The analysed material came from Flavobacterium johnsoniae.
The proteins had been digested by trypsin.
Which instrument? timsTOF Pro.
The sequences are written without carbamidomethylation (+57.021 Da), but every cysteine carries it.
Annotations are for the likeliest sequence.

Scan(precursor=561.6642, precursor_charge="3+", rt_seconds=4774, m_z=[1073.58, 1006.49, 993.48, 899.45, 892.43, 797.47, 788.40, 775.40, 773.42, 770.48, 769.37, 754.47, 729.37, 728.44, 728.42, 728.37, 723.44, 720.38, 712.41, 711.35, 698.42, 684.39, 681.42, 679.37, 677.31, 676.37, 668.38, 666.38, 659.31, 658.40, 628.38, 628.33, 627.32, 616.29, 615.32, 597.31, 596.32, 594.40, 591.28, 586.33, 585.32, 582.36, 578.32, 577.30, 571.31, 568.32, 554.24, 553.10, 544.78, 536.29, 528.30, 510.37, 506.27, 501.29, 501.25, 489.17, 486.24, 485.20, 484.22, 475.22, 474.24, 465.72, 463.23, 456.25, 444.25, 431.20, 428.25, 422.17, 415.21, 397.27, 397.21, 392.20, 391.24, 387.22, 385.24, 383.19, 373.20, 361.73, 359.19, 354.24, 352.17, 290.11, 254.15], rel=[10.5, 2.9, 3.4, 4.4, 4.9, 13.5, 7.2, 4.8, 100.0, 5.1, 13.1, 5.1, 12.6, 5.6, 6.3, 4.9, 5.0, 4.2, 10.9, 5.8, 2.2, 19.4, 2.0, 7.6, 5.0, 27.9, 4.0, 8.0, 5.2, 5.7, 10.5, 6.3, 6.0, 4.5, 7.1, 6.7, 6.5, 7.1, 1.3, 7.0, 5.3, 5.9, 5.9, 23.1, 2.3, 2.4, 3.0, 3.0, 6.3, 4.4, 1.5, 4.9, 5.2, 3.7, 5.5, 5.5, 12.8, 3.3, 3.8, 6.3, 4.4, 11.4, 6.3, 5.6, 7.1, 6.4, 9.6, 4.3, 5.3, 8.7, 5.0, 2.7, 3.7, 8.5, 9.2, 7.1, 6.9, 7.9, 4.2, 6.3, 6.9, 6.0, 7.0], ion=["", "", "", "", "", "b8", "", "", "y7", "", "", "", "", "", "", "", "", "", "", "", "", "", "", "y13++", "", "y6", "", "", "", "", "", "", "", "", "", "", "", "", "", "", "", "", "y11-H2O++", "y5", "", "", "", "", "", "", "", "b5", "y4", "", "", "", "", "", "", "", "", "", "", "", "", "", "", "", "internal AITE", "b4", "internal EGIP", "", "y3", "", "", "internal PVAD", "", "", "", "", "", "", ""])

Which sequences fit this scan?
1. VIIAITEGIPVADMIK - 99%

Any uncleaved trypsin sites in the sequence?
It has none.

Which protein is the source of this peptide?
Succinate--CoA ligase [ADP-forming] subunit alpha (sucD, A0A1J7CGN8), residues 92 to 107.

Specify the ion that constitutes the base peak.
At m/z 773.42: y7, corresponding to the last 7 residues (PVADMIK), charge 1+.

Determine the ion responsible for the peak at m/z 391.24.
Identity of m/z 391.24: y3 - the last 3 residues (MIK), charge 1+.